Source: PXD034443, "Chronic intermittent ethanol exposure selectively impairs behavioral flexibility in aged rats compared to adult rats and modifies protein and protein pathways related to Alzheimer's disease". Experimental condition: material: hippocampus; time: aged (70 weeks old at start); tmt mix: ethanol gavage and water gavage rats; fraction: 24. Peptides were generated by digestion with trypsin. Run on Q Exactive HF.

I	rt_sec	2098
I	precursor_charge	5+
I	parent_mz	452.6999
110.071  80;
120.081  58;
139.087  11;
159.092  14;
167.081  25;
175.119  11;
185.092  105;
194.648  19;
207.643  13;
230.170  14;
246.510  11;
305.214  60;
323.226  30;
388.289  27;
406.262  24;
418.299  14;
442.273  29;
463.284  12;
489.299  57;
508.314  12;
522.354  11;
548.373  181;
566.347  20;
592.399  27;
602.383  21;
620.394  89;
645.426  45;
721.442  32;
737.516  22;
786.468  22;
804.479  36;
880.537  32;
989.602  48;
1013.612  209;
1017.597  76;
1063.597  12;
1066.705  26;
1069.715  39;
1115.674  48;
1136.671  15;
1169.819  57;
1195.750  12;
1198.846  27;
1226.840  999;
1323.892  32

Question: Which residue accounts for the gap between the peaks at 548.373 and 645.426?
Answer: The match is proline (P): gap 97.053, residue mass 97.053.

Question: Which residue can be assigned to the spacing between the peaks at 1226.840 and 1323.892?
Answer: The spacing comes out at 97.052. That corresponds to proline (P), residue mass 97.053.

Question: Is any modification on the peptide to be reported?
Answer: Yes, it bears a TMTpro tag on the N-terminus, a TMTpro tag on K1, a TMTpro tag on K2 and a TMTpro tag on K10.

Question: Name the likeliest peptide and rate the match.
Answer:
- [TMTpro]-K[TMTpro]K[TMTpro]GPPPPPPK[TMTpro]	95%

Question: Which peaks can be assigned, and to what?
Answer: 305.214 tag ion, 548.373 y2, 645.426 y3, 737.516 b1, 1169.819 b2, 1198.846 a3, 1226.840 b3, 1323.892 b4

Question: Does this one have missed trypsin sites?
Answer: 2 missed, following K1 and K2.

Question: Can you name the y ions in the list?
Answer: y2 and y3.

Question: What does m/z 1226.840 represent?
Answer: Ion b3 is the peak at m/z 1226.840: the first 3 residues (KKG), charge 1+.